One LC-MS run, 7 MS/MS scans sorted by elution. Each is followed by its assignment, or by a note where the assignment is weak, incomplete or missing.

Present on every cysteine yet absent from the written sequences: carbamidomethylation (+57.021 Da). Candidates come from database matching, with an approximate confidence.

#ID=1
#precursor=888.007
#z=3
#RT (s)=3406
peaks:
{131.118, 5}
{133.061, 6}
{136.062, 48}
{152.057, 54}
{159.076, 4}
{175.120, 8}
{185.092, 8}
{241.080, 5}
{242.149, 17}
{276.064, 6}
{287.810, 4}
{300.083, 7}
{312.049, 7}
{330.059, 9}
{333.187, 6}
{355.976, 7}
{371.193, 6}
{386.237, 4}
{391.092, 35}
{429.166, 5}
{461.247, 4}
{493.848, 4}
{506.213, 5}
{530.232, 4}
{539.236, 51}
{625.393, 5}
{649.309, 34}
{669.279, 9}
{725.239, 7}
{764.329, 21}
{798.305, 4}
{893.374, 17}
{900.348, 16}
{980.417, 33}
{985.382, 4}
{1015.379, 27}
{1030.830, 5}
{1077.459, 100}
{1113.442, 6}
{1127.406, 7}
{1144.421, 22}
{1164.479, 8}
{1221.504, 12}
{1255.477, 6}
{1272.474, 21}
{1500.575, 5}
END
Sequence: LQEEGGGS[Phospho]DEEETGSPSEDGMQSAR (confidence 70%); alternatively LQEEGGGSDEEET[Phospho]GSPSEDGMQSAR (confidence 25%)
Peak assignments, taking the likeliest candidate:
- 175.120: y1
- 333.187: y3
- 461.247: y4
- 649.309: y6
- 764.329: y7
- 893.374: y8
- 980.417: y9
- 1077.459: y10
- 539.236: y10++
- 1164.479: y11
- 1221.504: y12
- 242.149: b2
- 371.193: b3
- 530.232: y10-H2O++
- 1113.442: b11-H3PO4
- 159.076: TG internal
- 185.092: SP internal

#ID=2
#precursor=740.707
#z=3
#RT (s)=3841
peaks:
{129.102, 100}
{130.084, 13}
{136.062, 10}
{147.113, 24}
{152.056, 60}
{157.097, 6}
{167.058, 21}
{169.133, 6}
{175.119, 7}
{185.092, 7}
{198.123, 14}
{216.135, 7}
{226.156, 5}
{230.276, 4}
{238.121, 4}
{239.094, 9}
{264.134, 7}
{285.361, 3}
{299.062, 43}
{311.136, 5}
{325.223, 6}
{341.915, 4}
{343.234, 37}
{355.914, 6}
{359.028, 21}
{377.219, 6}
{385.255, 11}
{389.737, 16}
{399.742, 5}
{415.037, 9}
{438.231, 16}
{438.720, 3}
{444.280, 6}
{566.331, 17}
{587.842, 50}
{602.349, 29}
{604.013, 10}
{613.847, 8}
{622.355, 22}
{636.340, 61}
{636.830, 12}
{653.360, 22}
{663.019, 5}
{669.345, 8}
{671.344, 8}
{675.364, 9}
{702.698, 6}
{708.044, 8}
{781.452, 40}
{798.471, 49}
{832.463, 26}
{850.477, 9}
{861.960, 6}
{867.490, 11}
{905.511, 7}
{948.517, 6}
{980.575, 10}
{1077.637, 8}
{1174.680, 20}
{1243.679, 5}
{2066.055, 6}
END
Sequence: KSPSGPVKS[Phospho]PPLS[Phospho]PVGTTPVK (confidence 99%)
Formula: C93H160N24O34P2
Peak assignments:
- 147.113: y1
- 343.234: y3
- 444.280: y4
- 602.349: y6
- 798.471: y8
- 399.742: y8++
- 636.830: y12++
- 216.135: b2
- 157.097: b3++
- 653.360: b7
- 781.452: b8
- 129.102: y1-H2O
- 130.084: y1-NH3
- 325.223: y3-H2O
- 867.490: y9-H3PO4
- 980.575: y10-H3PO4
- 1077.637: y11-H3PO4
- 1174.680: y12-H3PO4
- 587.842: y12-H3PO4++
- 671.344: y13-H3PO4++
- 861.960: y17-H3PO4++
- 198.123: b2-H2O
- 636.340: b7-NH3
- 850.477: b9-H3PO4
- 708.044: parent-H3PO4+++
- 185.092: SP internal
- 438.231: PSGPV internal
- 566.331: PSGPVK internal

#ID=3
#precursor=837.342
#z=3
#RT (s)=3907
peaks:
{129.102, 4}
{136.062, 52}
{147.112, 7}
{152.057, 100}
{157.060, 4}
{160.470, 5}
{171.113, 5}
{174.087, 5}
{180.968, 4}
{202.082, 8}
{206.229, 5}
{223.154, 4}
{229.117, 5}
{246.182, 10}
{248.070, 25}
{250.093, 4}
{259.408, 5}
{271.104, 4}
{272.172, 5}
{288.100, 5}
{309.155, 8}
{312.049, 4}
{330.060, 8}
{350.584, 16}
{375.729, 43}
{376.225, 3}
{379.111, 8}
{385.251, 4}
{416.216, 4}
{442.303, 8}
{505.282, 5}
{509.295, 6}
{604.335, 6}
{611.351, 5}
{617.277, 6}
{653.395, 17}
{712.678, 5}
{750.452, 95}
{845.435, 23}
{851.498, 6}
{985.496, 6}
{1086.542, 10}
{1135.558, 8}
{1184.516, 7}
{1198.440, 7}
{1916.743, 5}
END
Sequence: SNS[Phospho]QSDSHDEEVS[Phospho]PTPPNPVVK (confidence 45%); alternatively SNSQS[Phospho]DSHDEEVS[Phospho]PTPPNPVVK (confidence 25%); alternatively SNSQSDS[Phospho]HDEEVS[Phospho]PTPPNPVVK (confidence 20%); alternatively something else (confidence 10%)
Peak assignments, taking the likeliest candidate:
- 147.112: y1
- 246.182: y2
- 442.303: y4
- 653.395: y6
- 750.452: y7
- 375.729: y7++
- 851.498: y8
- 202.082: b2
- 129.102: y1-H2O
- 509.295: y10-H3PO4++
- 271.104: b3-H3PO4
- 174.087: a2
- 309.155: PPN internal

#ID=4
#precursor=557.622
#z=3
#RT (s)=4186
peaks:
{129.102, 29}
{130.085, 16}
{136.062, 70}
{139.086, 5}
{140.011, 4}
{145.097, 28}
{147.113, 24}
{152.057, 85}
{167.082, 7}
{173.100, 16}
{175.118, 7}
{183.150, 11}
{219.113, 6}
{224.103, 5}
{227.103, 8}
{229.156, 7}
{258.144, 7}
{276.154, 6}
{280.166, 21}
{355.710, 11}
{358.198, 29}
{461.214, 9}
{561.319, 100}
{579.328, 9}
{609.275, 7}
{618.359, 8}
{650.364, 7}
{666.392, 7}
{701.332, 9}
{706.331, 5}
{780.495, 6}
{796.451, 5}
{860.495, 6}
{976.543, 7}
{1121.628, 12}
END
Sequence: TAS[Phospho]PLPLRPDAPVEK (confidence 75%); alternatively T[Phospho]ASPLPLRPDAPVEK (confidence 15%)
Peak assignments, taking the likeliest candidate:
- 147.113: y1
- 276.154: y2
- 1121.628: y10
- 561.319: y10++
- 666.392: y12++
- 129.102: y1-H2O
- 130.085: y1-NH3
- 258.144: y2-H2O
- 358.198: y3-NH3
- 145.097: a2
- 579.328: PLRPD internal
- 650.364: PLRPDA internal

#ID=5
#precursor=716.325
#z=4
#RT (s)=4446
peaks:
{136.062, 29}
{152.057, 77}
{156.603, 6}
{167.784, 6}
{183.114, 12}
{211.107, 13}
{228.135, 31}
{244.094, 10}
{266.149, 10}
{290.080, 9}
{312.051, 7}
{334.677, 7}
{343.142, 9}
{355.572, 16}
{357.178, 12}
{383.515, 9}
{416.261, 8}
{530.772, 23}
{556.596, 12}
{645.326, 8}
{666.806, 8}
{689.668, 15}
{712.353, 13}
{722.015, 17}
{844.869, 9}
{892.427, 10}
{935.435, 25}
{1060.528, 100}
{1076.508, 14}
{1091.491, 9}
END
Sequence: LNECIS[Phospho]PVANEMNHLPAHSHDLQR (confidence 90%)
Formula: C116H185N38O41PS2
Peak assignments:
- 416.261: y3
- 266.149: y4++
- 334.677: y5++
- 892.427: y7
- 1060.528: y9
- 530.772: y9++
- 935.435: y16++
- 228.135: b2
- 357.178: b3
- 211.107: b2-NH3
- 244.094: NE internal
- 290.080: EC internal

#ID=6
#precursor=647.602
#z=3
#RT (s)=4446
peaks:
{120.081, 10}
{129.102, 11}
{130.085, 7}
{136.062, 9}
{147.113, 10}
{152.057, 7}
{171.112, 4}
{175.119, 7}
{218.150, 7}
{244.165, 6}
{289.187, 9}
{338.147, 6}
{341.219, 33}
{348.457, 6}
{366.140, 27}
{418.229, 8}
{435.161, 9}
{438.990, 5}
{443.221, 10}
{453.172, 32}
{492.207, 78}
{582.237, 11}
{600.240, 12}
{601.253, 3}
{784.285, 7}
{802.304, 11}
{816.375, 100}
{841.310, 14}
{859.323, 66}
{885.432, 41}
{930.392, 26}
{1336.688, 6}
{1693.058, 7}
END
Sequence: [Acetyl]-ADHSFSDGVPS[Phospho]DSVEAAK (confidence 50%); alternatively [Acetyl]-ADHSFSDGVPSDS[Phospho]VEAAK (confidence 45%)
Peak assignments, taking the likeliest candidate:
- 147.113: y1
- 218.150: y2
- 289.187: y3
- 418.229: y4
- 492.207: y9++
- 366.140: b3
- 453.172: b4
- 600.240: b5
- 802.304: b7
- 859.323: b8
- 129.102: y1-H2O
- 130.085: y1-NH3
- 885.432: y9-H3PO4
- 443.221: y9-H3PO4++
- 435.161: b4-H2O
- 784.285: b7-H2O
- 841.310: b8-H2O
- 338.147: a3
- 120.081: F immonium

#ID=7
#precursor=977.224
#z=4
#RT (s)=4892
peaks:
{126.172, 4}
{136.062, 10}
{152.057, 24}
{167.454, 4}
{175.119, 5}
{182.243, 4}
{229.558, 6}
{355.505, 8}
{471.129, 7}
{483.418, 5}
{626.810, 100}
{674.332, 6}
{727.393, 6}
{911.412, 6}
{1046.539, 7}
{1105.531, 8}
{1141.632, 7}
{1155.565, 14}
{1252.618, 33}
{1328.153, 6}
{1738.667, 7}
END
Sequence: NS[Phospho]PVTKTPPRDLPTIPGVTSPSSDEPPMEASQSHLR (confidence 20%); alternatively NSPVTKTPPRDLPTIPGVTS[Phospho]PSSDEPPMEASQSHLR (confidence 15%); alternatively NSPVTKT[Phospho]PPRDLPTIPGVTSPSSDEPPMEASQSHLR (confidence 10%); alternatively something else (confidence 55%)
Peak assignments, taking the likeliest candidate:
- 175.119: y1
- 727.393: y6
- 1155.565: y10
- 1252.618: y11
- 626.810: y11++

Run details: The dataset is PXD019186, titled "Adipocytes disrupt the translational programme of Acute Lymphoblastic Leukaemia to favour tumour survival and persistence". Species: Homo sapiens. Sample details: strain: Nalm-6; material: leukaemia cells isolated from co-culture; health: acute lymphoblastic leukaemia; medium: RPMI 1640 with 10% FBS; extract: phosphopeptides (TiO2 enrichment). Digest: trypsin. Which instrument? Q Exactive.